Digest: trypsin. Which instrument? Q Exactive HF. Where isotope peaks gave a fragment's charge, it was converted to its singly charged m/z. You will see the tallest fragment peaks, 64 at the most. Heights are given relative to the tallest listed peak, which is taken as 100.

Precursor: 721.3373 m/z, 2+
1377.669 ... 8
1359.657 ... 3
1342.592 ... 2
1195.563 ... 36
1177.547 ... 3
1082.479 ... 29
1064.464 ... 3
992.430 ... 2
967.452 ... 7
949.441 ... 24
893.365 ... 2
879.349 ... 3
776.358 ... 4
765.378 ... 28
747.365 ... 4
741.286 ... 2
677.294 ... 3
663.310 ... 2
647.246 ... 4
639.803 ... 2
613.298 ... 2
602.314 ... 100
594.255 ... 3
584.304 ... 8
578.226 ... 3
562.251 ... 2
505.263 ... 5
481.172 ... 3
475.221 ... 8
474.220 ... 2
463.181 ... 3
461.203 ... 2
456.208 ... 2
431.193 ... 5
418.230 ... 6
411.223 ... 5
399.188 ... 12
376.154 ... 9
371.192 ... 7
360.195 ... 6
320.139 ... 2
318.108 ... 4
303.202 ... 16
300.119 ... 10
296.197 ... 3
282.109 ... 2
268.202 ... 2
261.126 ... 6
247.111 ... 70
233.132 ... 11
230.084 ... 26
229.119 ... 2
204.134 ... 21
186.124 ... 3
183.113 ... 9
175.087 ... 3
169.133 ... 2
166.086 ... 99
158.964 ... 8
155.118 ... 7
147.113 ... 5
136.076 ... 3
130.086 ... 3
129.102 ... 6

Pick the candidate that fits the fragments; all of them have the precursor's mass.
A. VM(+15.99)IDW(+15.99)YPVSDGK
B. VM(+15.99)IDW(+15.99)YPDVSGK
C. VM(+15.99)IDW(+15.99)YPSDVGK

Option C, VM(+15.99)IDW(+15.99)YPSDVGK. Ion matches (b and y): 13 for A, 13 for B and 15 for C.

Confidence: 0.90
What each peak is: 147.113 (y1), 204.134 (y2), 303.202 (y3), 418.230 (y4), 505.263 (y5), 602.314 (y6), 765.378 (y7), 967.452 (y8), 1082.479 (y9), 1195.563 (y10), 1342.592 (y11), 247.111 (b2), 360.195 (b3), 475.221 (b4), 677.294 (b5), 129.102 (y1-H2O), 130.086 (y1-NH3), 186.124 (y2-H2O), 584.304 (y6-H2O), 747.365 (y7-H2O), 949.441 (y8-H2O), 1064.464 (y9-H2O), 1177.547 (y10-H2O), 183.113 (b2-CH4SO), 296.197 (b3-CH4SO), 411.223 (b4-CH4SO), 613.298 (b5-CH4SO), 776.358 (b6-CH4SO), 229.119 (internal ID), 233.132 (internal M(+15.99)I-CO), 261.126 (internal M(+15.99)I), 282.109 (internal PSD-H2O), 300.119 (internal PSD), 318.108 (internal DW(+15.99)), 376.154 (internal M(+15.99)ID), 399.188 (internal PSDV), 431.193 (internal IDW(+15.99)), 456.208 (internal PSDVG), 463.181 (internal YPSD), 481.172 (internal DW(+15.99)Y), 578.226 (internal M(+15.99)IDW(+15.99)), 594.255 (internal IDW(+15.99)Y), 136.076 (Y immonium)